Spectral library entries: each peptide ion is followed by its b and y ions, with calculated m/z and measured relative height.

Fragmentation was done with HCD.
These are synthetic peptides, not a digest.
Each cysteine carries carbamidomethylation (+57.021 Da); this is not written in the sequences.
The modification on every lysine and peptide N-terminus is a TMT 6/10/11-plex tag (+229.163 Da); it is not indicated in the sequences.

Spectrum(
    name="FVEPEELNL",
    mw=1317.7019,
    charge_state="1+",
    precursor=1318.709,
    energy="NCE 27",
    mz=[377.239, 476.307, 605.350, 702.402, 714.367, 831.445, 843.409, 942.478, 960.488, 1073.572, 1187.615],
    intensity=[150, 260, 999, 30, 250, 200, 40, 20, 380, 360, 250],
    label=["b1", "b2", "b3", "b4", "y6", "b5", "y7", "y8", "b6", "b7", "b8"]
)

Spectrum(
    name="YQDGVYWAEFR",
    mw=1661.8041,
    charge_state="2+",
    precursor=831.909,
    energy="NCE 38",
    mz=[175.119, 322.187, 393.234, 451.230, 521.292, 522.267, 636.319, 693.341, 708.346, 792.409, 871.410, 955.472, 970.478, 1027.500, 1141.552, 1142.526, 1212.589, 1270.585, 1341.631],
    intensity=[529, 999, 420, 70, 200, 110, 719, 340, 120, 579, 120, 599, 50, 959, 120, 170, 100, 150, 100],
    label=["y1", "y2", "b1", "y3", "b2", "y4", "b3", "b4", "y5", "b5", "y6", "b6", "y7", "y8", "b7", "y9", "b8", "y10", "b9"]
)

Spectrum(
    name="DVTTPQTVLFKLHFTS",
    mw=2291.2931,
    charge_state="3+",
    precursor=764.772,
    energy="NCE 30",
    mz=[491.225, 545.313, 554.821, 604.309, 611.363, 646.361, 660.898, 823.977, 845.003, 871.472, 901.545, 961.567, 970.074, 972.520, 1071.588, 1108.635, 1221.719],
    intensity=[330, 100, 90, 140, 170, 629, 60, 80, 919, 100, 999, 160, 110, 130, 150, 270, 220],
    label=["y4", "b3", "y7(2+)", "y5", "y8(2+)", "b4", "y9(2+)", "y12(2+)", "b11(2+)", "b6", "b12(2+)", "y6", "b13(2+)", "b7", "b8", "y7", "y8"]
)

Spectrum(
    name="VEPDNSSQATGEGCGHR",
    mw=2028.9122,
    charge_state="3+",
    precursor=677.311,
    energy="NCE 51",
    mz=[175.119, 265.119, 312.178, 329.239, 369.199, 458.281, 529.230, 555.334, 586.251, 670.361, 715.294, 772.315, 784.404, 871.436, 873.363, 944.400],
    intensity=[320, 10, 50, 450, 70, 999, 20, 30, 160, 519, 30, 90, 150, 30, 60, 40],
    label=["y1", "y4(2+)", "y2", "b1", "y3", "b2", "y4", "b3", "y5", "b4", "y6", "y7", "b5", "b6", "y8", "y9"]
)

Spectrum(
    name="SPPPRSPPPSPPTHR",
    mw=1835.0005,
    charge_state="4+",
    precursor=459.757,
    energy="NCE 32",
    mz=[175.119, 255.643, 304.169, 312.178, 317.202, 382.734, 413.226, 414.255, 426.250, 474.777, 510.278, 523.303, 571.830, 607.331, 614.831, 615.346, 694.363, 791.416],
    intensity=[170, 120, 599, 40, 170, 40, 100, 120, 330, 160, 999, 110, 70, 599, 50, 879, 130, 40],
    label=["y1", "y4(2+)", "y5(2+)", "y2", "b1", "b5(2+)", "y3", "b2", "b6(2+)", "b7(2+)", "y4", "b8(2+)", "b9(2+)", "y5", "y11(2+)", "b10(2+)", "y6", "y7"]
)

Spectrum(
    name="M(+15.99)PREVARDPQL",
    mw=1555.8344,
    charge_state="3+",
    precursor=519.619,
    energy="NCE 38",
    mz=[132.102, 260.160, 315.683, 357.213, 377.206, 429.739, 464.248, 465.257, 472.240, 543.308, 590.825, 600.821, 628.341, 649.348, 699.378, 798.447, 927.489],
    intensity=[275, 100, 100, 999, 325, 75, 25, 100, 50, 50, 699, 250, 50, 125, 175, 175, 150],
    label=["y1", "y2", "b3(2+)", "y3", "b1", "b5(2+)", "y8(2+)", "b6(2+)", "y4", "b7(2+)", "y10(2+)", "b8(2+)", "y5", "b9(2+)", "y6", "y7", "y8"]
)

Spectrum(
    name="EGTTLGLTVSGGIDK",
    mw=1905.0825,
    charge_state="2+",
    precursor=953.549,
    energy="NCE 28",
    mz=[359.213, 376.276, 416.234, 491.303, 517.282, 604.387, 618.330, 661.408, 718.430, 731.414, 788.435, 805.462, 901.519, 904.530, 1002.567, 1005.578, 1101.635, 1118.662, 1175.683, 1188.667, 1245.689, 1288.767, 1302.710, 1389.815, 1415.794, 1490.863, 1530.821, 1547.884],
    intensity=[200, 999, 60, 160, 130, 40, 180, 80, 170, 290, 160, 320, 240, 130, 140, 240, 130, 70, 240, 80, 30, 50, 30, 50, 40, 10, 190, 50],
    label=["b1", "y1", "b2", "y2", "b3", "y3", "b4", "y4", "y5", "b5", "b6", "y6", "b7", "y7", "b8", "y8", "b9", "y9", "y10", "b10", "b11", "y11", "b12", "y12", "b13", "y13", "b14", "y14"]
)

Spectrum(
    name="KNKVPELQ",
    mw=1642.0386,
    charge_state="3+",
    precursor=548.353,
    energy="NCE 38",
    mz=[147.076, 260.160, 294.218, 351.239, 486.256, 529.868, 579.402, 585.324, 587.428, 692.450, 701.471, 748.992, 1056.625],
    intensity=[794, 359, 128, 77, 384, 615, 743, 51, 77, 999, 51, 231, 51],
    label=["y1", "y2", "b1(2+)", "b2(2+)", "y4", "b3(2+)", "b4(2+)", "y5", "b1", "b6(2+)", "b2", "b7(2+)", "y7"]
)

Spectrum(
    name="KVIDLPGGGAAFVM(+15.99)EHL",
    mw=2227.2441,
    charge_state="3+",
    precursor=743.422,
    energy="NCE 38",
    mz=[269.161, 294.218, 343.752, 398.203, 400.294, 457.807, 514.349, 545.239, 562.876, 587.428, 591.387, 619.897, 644.307, 648.408, 683.927, 686.497, 719.445, 792.979, 799.581, 842.514, 914.608, 1027.692],
    intensity=[230, 60, 80, 30, 60, 999, 150, 30, 40, 50, 30, 40, 10, 150, 260, 30, 330, 80, 20, 20, 150, 60],
    label=["y2", "b1(2+)", "b2(2+)", "y3", "b3(2+)", "b4(2+)", "b5(2+)", "y4", "b6(2+)", "b1", "b7(2+)", "b8(2+)", "y5", "b9(2+)", "b10(2+)", "b2", "b11(2+)", "b12(2+)", "b3", "b13(2+)", "b4", "b5"]
)

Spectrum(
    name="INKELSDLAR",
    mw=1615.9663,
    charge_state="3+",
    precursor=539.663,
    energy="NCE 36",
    mz=[175.119, 246.156, 343.254, 359.240, 407.781, 457.297, 472.302, 474.267, 528.845, 561.299, 572.361, 580.845, 629.874, 637.867, 674.383, 686.416, 721.935, 803.426],
    intensity=[220, 10, 40, 320, 40, 20, 140, 10, 70, 30, 50, 30, 999, 140, 50, 190, 160, 30],
    label=["y1", "y2", "b1", "y3", "b3(2+)", "b2", "b4(2+)", "y4", "b5(2+)", "y5", "b6(2+)", "y8(2+)", "b7(2+)", "y9(2+)", "y6", "b8(2+)", "b9(2+)", "y7"]
)